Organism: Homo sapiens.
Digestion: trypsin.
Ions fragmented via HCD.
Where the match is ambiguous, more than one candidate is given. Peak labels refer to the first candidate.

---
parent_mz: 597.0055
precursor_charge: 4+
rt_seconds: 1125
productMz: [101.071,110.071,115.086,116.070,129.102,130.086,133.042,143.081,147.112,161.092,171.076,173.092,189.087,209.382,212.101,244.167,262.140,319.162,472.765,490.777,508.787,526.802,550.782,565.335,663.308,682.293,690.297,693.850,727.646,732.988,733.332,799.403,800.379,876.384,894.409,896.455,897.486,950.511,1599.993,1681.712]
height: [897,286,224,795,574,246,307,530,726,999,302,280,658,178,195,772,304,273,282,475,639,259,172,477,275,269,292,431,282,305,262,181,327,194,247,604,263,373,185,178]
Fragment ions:
101.071	imm(Q)
110.071	imm(H)
129.102	y1-H2O
130.086	y1-NH3
133.042	imm(C(cam))
147.112	y1
161.092	a2
171.076	b2-H2O
189.087	b2
262.140	y2
319.162	y3
682.293	y12²⁺
690.297	y18³⁺
732.988	y19³⁺
876.384	b8-NH3
Hits:
1) STQN[Deamidated]SFRAESSQTC[Carbamidomethyl]HSEQGDK, probability 0.55
2) STQ[Deamidated]NSFRAESSQTC[Carbamidomethyl]HSEQGDK, probability 0.30
3) something unlisted, probability 0.15
Positional isomers that this scan does not fully resolve.